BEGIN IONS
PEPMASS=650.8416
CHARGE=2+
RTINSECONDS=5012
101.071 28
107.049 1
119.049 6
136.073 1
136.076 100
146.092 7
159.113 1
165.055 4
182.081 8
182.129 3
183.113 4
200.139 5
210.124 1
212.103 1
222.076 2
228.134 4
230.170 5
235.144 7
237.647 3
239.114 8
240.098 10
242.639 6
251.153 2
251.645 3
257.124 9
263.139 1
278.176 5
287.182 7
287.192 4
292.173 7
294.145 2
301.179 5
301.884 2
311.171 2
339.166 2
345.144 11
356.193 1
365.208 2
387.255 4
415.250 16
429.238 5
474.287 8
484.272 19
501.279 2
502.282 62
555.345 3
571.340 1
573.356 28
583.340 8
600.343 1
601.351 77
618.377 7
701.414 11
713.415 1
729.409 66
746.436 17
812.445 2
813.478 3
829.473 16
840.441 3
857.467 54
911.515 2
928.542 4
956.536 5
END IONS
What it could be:
#1 (tmt)-GQSVQQVYY 99%
Modifications: a TMT 6/10/11-plex tag on the N-terminus
Precursor error: +1.9 ppm
Intensity explained: 80%
Bonds covered: 8 of 8
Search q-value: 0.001
Protein's organism: Mus musculus
Neutral mass: 1299.669 Da
Specificity: one end was not made by the enzyme
Residues whose order the peaks leave open: none
Assignments: [(182.08, "y1"), (345.14, "y2"), (287.19, "b1"), (415.25, "b2"), (502.28, "b3"), (601.35, "b4"), (729.41, "b5"), (857.47, "b6"), (956.54, "b7"), (484.27, "b3-H2O"), (583.34, "b4-H2O"), (840.44, "b6-NH3"), (387.26, "a2"), (474.29, "a3"), (573.36, "a4"), (701.41, "a5"), (829.47, "a6"), (928.54, "a7"), (200.14, "int(VQ-CO)"), (228.13, "int(VQ)"), (235.14, "int(VY-CO)"), (257.12, "int(QQ)"), (263.14, "int(VY)"), (356.19, "int(VQQ)"), (101.07, "imm. Q"), (136.08, "imm. Y"), (230.17, "intact tag")]

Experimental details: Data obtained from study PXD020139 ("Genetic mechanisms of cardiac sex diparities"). The sample was prepared from Mus musculus. Sample conditions: material: heart; mixed conditions: sexes and strains or genotypes in one TMT set; fraction: 3. The protease here was trypsin. The fragmentation method was HCD, and the measurements were made on Q Exactive HF.